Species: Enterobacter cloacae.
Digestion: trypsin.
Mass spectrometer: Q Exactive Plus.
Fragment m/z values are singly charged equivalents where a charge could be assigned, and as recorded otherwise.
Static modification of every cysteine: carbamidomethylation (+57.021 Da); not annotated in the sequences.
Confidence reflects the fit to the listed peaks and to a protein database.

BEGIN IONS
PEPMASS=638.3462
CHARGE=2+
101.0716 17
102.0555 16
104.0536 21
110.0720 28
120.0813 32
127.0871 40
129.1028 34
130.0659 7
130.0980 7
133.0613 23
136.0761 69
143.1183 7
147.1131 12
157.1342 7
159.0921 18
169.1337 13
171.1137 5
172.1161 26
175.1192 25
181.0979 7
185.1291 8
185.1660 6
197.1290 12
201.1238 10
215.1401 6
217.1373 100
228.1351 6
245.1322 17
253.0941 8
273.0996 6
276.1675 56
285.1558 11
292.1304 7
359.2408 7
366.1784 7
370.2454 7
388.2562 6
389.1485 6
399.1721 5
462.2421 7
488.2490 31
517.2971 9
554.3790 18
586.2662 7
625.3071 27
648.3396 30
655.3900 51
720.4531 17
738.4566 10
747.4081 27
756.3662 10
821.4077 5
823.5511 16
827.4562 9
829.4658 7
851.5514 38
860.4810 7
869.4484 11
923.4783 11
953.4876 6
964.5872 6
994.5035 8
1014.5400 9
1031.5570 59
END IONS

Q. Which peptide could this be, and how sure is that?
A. MIGNLVMEQLK
P(correct): 0.99

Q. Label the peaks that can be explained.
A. y(1) +K = 147.1131; y(3) +QL = 388.2562; y(4) +E = 517.2971; y(5) +M = 648.3396; y(6) +V = 747.4081; y(9) +GNL = 1031.5570; b(2) +MI = 245.1322; y(1)-H2O = 129.1028; y(3)-H2O = 370.2454; y(9)-NH3 = 1014.5400; b(4)-NH3 = 399.1721; a(2) = 217.1373; IGN internal = 285.1558; MEQ internal = 389.1485; immonium Q = 101.0716; immonium E = 102.0555; immonium M = 104.0536

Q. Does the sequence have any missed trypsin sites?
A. No site was missed.

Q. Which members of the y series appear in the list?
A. y1, y3, y4, y5, y6 and y9.

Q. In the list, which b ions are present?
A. b2.